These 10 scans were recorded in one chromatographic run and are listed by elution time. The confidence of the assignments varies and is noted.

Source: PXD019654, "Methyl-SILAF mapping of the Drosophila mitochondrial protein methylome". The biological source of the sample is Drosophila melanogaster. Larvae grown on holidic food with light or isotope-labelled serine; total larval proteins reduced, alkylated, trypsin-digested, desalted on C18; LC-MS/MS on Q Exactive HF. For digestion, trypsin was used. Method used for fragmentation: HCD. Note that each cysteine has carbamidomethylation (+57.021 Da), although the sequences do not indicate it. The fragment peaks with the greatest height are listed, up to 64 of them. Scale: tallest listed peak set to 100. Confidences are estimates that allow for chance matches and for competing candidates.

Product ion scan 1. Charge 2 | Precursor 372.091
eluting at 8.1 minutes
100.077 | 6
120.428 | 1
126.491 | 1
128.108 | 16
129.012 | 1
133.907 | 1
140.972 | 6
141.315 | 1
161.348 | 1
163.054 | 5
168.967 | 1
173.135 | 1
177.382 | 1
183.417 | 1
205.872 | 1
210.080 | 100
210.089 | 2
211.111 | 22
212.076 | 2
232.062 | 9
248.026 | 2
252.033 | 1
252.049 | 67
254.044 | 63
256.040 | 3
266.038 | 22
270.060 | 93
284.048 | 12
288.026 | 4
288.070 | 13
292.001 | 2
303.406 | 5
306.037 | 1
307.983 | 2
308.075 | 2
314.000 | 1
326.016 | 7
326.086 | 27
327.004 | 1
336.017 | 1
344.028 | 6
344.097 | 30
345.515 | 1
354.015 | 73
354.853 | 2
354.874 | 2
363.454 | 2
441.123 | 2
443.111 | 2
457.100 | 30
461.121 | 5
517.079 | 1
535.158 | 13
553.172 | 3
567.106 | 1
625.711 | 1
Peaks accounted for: none made
Assignment: not identified

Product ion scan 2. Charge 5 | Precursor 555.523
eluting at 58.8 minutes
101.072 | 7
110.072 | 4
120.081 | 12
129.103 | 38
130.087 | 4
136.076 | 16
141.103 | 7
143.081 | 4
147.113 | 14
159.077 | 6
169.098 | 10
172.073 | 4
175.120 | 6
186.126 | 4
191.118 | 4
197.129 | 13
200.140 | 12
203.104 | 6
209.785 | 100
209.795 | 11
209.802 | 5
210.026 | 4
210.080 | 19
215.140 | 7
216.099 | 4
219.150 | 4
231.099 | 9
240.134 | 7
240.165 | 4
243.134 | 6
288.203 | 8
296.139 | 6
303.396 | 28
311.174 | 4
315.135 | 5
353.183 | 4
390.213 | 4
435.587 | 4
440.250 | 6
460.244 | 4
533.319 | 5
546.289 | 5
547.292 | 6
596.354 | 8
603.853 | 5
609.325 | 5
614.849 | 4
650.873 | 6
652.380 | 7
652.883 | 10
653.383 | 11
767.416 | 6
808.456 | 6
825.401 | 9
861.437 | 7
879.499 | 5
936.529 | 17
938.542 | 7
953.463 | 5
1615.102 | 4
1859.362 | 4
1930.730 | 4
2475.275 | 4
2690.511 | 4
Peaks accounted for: none made
Assignment: no confident match

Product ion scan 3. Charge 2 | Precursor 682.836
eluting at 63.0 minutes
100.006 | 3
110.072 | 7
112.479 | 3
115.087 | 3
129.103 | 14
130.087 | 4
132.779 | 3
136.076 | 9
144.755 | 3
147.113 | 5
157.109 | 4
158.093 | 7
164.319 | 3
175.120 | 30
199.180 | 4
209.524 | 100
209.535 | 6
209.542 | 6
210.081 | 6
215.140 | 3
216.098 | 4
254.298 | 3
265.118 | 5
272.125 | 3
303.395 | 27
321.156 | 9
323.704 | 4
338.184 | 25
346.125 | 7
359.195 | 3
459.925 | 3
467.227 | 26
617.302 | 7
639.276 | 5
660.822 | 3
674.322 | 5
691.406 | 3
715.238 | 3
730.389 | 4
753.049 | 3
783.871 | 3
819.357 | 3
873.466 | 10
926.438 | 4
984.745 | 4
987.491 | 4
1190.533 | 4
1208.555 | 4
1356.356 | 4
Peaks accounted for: 175.120 = y(1); 338.184 = y(2); 1208.555 = y(10); 926.438 = b(8); 1190.533 = b(10); 157.109 = y(1)-H2O; 158.093 = y(1)-NH3; 321.156 = y(2)-NH3; 674.322 = p-NH3++; 136.076 = immonium Y
Assignment: RTYGTPSYTYR (0.75)

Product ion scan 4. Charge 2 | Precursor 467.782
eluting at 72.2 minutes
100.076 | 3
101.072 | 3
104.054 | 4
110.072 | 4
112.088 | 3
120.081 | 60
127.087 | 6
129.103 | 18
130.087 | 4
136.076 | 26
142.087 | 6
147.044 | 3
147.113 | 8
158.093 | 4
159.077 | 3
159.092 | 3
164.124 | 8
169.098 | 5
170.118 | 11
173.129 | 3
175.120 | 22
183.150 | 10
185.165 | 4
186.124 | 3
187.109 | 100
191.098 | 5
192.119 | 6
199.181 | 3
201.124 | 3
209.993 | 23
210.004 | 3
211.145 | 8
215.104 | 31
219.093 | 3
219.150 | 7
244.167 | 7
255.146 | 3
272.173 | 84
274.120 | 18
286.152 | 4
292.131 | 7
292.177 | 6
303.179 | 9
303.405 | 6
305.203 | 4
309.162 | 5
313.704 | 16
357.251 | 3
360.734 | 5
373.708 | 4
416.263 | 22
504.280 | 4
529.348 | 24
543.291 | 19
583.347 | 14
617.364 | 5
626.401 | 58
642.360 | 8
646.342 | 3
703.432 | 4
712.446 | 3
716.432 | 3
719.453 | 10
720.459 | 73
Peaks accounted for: none made
Assignment: not identified

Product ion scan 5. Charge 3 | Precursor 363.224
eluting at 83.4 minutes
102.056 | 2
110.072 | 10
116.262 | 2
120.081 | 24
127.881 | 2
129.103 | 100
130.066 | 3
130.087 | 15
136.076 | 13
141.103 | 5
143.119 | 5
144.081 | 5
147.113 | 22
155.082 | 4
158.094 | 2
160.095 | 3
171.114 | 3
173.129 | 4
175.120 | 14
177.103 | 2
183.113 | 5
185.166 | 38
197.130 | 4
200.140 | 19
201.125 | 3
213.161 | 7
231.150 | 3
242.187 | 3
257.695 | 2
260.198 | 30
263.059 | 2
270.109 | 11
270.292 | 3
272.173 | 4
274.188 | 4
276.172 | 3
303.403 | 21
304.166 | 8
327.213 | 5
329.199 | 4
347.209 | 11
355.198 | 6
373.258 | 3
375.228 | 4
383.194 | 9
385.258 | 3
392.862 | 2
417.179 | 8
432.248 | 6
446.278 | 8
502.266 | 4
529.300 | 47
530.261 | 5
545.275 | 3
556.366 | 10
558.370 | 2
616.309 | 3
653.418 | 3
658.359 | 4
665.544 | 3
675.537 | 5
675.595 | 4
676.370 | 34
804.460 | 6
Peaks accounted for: 147.113 = y(1); 260.198 = y(2); 375.228 = y(3); 432.248 = y(4); 529.300 = y(5); 676.370 = y(6); 804.460 = y(7); 213.161 = b(2); 129.103 = y(1)-H2O; 130.087 = y(1)-NH3; 242.187 = y(2)-H2O; 658.359 = y(6)-H2O; 185.166 = a(2); 270.109 = int. PGD; 347.209 = int. AKF; 383.194 = int. PGDL; 417.179 = int. FPGD; 446.278 = int. VAKF; 120.081 = immonium F
Assignment: LVAKFPGDLK (0.99)

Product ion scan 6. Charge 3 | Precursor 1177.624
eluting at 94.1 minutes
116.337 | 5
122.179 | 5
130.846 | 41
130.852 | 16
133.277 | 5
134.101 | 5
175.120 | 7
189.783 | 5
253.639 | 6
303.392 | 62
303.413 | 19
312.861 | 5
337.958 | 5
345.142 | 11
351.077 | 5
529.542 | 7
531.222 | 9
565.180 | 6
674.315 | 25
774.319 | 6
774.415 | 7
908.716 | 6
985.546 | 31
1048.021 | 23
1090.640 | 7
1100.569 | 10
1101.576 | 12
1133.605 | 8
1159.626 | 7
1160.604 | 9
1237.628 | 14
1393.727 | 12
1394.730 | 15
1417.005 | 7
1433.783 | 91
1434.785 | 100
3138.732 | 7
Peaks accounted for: none made
Assignment: not identified

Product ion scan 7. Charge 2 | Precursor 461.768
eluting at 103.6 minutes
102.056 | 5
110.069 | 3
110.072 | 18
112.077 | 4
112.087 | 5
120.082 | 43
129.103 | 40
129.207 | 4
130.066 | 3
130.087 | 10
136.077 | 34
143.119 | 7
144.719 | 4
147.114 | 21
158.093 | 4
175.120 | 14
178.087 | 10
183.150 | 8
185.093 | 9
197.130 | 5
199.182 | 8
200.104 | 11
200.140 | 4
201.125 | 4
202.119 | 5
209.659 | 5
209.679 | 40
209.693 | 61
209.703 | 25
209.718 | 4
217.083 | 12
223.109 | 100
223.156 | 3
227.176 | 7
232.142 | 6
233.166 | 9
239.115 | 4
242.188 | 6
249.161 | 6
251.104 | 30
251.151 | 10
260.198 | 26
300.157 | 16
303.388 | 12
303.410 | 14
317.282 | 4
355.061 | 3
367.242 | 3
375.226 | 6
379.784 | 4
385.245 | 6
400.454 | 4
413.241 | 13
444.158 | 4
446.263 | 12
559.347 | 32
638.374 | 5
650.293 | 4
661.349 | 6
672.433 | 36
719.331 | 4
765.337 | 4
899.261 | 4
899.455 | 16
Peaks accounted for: 147.114 = y(1); 446.263 = y(4); 559.347 = y(5); 672.433 = y(6); 251.104 = b(2); 129.103 = y(1)-H2O; 130.087 = y(1)-NH3; 200.140 = y(2)-H2O; 201.125 = y(2)-NH3; 223.109 = a(2); 300.157 = int. DLA; 413.241 = int. IDLA; 136.077 = immonium Y
Assignment: SYLIDLAK (0.75)

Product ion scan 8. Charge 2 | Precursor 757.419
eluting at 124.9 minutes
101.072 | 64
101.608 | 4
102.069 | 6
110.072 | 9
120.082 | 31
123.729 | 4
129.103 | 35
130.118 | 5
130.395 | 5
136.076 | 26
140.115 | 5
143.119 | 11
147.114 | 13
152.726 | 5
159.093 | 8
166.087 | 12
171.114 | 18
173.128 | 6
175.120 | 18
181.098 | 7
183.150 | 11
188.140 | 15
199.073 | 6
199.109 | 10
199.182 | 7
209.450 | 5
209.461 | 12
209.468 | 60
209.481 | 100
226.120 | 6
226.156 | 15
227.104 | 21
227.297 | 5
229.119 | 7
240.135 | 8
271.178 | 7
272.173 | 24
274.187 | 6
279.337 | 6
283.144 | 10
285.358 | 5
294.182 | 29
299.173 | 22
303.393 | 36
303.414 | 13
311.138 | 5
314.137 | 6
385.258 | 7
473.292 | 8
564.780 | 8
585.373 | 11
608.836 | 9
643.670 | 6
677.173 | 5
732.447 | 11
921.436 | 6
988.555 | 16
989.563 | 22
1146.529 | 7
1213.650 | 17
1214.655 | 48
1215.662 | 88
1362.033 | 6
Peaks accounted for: none made
Assignment: not identified

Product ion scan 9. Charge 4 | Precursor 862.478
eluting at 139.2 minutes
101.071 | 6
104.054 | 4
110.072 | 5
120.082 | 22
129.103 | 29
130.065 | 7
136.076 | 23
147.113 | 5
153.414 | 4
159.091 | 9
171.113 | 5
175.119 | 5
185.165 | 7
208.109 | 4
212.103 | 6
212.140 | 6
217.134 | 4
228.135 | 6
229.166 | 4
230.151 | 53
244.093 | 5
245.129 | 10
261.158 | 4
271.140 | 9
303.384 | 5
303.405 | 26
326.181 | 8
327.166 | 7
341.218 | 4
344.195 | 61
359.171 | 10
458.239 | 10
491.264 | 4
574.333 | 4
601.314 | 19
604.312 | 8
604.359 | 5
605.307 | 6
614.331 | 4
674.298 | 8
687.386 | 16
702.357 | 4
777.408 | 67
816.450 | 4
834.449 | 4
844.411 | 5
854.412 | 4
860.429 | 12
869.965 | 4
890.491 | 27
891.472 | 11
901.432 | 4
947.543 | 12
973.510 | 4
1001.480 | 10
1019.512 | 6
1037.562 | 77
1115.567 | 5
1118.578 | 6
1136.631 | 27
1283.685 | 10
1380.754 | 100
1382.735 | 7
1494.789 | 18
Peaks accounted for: none made
Assignment: not identified

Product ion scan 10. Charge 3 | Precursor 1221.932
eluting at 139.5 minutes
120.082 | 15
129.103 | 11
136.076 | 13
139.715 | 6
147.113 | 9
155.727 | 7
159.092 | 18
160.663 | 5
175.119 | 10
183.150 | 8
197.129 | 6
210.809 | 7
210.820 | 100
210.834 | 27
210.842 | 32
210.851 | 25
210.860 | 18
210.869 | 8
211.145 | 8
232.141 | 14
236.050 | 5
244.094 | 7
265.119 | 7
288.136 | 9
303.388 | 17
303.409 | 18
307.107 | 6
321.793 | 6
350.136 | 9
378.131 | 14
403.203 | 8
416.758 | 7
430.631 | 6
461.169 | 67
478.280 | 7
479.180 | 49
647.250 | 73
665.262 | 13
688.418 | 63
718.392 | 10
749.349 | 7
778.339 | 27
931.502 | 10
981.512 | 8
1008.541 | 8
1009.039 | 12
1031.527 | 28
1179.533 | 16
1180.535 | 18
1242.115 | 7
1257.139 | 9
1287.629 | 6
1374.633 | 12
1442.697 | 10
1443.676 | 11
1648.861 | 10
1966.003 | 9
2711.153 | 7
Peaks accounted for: none made
Assignment: unidentified